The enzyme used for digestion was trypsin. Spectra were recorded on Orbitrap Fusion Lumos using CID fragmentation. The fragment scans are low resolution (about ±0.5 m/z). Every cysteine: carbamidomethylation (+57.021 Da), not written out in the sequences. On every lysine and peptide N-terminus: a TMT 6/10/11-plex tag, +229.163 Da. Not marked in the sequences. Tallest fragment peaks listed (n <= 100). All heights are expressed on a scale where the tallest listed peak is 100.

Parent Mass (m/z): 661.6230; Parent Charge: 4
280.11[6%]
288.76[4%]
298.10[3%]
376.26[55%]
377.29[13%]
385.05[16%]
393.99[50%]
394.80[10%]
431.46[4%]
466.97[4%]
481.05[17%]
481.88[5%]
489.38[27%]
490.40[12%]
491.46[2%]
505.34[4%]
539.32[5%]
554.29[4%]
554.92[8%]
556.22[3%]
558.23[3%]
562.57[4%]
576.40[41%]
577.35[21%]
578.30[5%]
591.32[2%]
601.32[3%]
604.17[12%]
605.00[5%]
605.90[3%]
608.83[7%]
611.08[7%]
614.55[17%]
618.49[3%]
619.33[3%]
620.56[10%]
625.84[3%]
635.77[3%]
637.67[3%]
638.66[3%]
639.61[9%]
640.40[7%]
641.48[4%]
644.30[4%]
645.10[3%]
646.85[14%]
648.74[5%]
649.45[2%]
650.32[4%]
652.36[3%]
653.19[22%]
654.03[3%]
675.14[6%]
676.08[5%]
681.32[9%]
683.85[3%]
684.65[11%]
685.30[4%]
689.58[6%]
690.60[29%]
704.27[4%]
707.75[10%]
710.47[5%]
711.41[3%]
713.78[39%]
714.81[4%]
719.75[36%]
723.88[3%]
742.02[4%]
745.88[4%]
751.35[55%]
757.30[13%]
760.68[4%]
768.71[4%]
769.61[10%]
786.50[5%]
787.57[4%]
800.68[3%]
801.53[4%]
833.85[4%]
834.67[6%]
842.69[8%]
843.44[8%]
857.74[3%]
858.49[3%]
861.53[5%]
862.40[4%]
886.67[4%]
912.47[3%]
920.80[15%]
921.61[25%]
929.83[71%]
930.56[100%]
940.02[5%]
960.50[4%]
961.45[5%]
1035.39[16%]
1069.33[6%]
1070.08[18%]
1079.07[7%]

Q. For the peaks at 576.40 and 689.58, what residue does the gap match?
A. Gap 113.18: leucine or isoleucine (L/I), residue mass 113.08.

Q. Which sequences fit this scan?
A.
1) FIQENVFVAANHNGSPLSIK, 0.99

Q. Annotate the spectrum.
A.
376.26 y(1)
393.99 y(5)++
489.38 y(2)
576.40 y(3)
601.32 b(3)-NH3
618.49 b(3)
639.61 y(10)-H2O++ or b(9)++
683.85 y(11)++
689.58 y(4)
719.75 y(12)++
786.50 y(5)
842.69 y(14)++
861.53 b(5)
929.83 b(15)++
930.56 y(7)
960.50 b(6)

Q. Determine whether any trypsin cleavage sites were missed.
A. It has none.